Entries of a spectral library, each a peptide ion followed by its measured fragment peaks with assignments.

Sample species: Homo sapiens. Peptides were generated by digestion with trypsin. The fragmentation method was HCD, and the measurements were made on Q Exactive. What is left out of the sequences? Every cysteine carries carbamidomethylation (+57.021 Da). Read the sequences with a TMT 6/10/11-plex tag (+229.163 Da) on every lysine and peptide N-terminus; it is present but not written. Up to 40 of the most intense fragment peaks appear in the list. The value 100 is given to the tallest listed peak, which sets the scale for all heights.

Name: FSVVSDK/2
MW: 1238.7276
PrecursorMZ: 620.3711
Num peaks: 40
120.081 9 immonium F
136.076 7
173.149 6
175.119 15
176.159 5
186.153 5
188.159 7
230.170 100 intact tag
248.181 5
349.243 13 a1
376.275 65 y1
377.238 28 b1
387.272 4
436.276 4 a2
446.259 4 b2-H2O
464.270 34 b2
491.303 11 y2
535.343 13 a3
537.287 11
545.328 5 b3-H2O
563.338 32 b3
578.333 26 y3
611.364 5 parent-H2O²⁺
634.412 5 a4
662.407 21 b4
677.403 20 y4
684.355 7
749.440 6 b5
757.402 2
776.471 8 y5
851.436 2
863.503 19 y6
864.460 24 b6
882.474 9
956.515 4
1010.569 12
1064.594 2
1081.610 17
1082.606 28
1085.617 23
Chance of being right: 99%

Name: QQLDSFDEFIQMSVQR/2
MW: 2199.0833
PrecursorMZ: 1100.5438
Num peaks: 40
120.081 22 immonium F
138.055 47
168.065 19
175.119 45 y1
186.076 8
204.087 22
230.170 100 intact tag
274.092 19
330.235 38 a1
358.229 74 b1
375.256 8
376.277 8
430.250 15
433.297 12
456.727 9
458.292 20 a2
486.288 68 b2
489.279 17 y4
571.376 14 a3
599.371 19 b3
714.398 78 b4
748.374 14 y6
801.430 20 b5
948.499 8 b6
1008.522 35 y8
1063.527 37 b7
1091.542 8 parent-H2O²⁺
1092.040 23 parent-NH3²⁺
1137.571 77 y9
1192.570 43 b8
1252.602 19 y10
1339.632 27 b9
1399.667 20 y11
1486.701 59 y12
1601.727 26 y13
1714.804 23 y14
1825.834 19 y15-NH3
1842.863 17 y15
2042.957 18
2045.975 31
Chance of being right: 99%

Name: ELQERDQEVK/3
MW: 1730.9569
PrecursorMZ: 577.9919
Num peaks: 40
173.149 8
175.119 24
186.153 7
188.159 7
230.170 84 intact tag
248.180 64
331.217 7 a1
345.197 12
359.212 28 b1
376.275 80 y1
443.252 13 b5²⁺
452.258 7
472.297 23 b2
475.344 33 y2
500.766 13 b6²⁺
502.288 22 y6²⁺
536.306 8
600.354 37 b3
604.386 18 y3
615.320 7
629.822 6
687.380 17 y9²⁺
687.858 7
715.420 13 y4-NH3
729.396 16 b4
732.445 8 y4
746.425 7
751.903 15
779.410 6
779.913 15
787.420 35
787.922 47
788.421 52
788.925 61
789.425 100
1405.697 6
1415.717 6
1419.713 13
1421.728 14
1423.725 29
Chance of being right: 99%

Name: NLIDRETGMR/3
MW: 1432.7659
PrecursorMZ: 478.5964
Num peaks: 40
136.076 7
157.061 14
158.092 34 y1-NH3
159.067 8
175.119 90 y1
196.144 6
197.128 14
230.170 65 intact tag
248.181 51
255.109 15
316.218 5 a1
344.213 76 b1
363.181 17 y3
365.238 7
366.676 6 y6-NH3²⁺
375.190 83 y6²⁺
376.275 16
421.257 15 b5²⁺
429.266 17
429.302 32 a2
457.297 100 b2
463.919 8
464.229 43 y4
545.788 7 y9²⁺
547.263 6
550.817 12
564.815 34 b8²⁺
570.382 23 b3
575.264 14 y5-H2O
593.271 39 y5
595.828 6
616.337 18
629.812 6
630.328 18
638.326 16
638.827 36
685.408 43 b4
702.432 14
847.373 34 y7-NH3
960.455 14 y8-NH3
Chance of being right: 99%

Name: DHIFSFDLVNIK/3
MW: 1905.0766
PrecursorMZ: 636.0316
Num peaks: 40
120.081 51 immonium F
136.076 13
159.092 8
172.097 6
175.119 13
201.124 7
207.113 13 internal FS-CO
230.170 82 intact tag
235.107 16 internal FS
248.181 91
298.174 22 b3²⁺
343.254 6
345.197 19 b1
350.134 11 internal SFD
359.213 7
371.707 10 b4²⁺
376.275 84 y1
381.231 13
395.229 11
406.218 21 b5-H2O²⁺
415.224 21 b5²⁺
447.313 8
451.770 6
454.261 13 a2
482.256 100 b2
489.360 26 y2
497.203 9 internal FSFD
515.303 18
546.272 69 b7²⁺
567.345 10 a3
586.339 7
586.379 10 y3-NH3
594.353 7
595.340 56 b3
603.403 55 y3
702.471 15 y4
742.408 13 b4
811.428 9 b5-H2O
829.440 7 b5
1091.536 25 b7
Chance of being right: 99%

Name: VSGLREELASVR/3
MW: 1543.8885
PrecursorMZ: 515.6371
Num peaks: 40
120.081 14
136.075 11
158.092 22 y1-NH3
175.119 76 y1
230.170 100 intact tag
248.181 33
257.160 10 y2-NH3
301.244 11 a1
329.239 19 b1
336.762 15
350.759 17
371.743 19 b5²⁺
376.275 59
393.304 13
416.269 15 b2
432.256 24 y4
432.312 12
433.297 15
473.292 39 b3
473.328 31
486.787 12
494.317 11
500.784 30 b7²⁺
545.341 31 y5
557.349 28
561.356 13
586.375 18 b4
592.845 21 b9²⁺
622.364 15
622.865 17
627.355 15 b10-H2O²⁺
636.362 27 b10²⁺
671.899 12
674.386 18 y6
693.889 48
694.971 44
731.459 17
785.415 11 y7-H2O
803.425 29 y7
1233.820 14
Chance of being right: 99%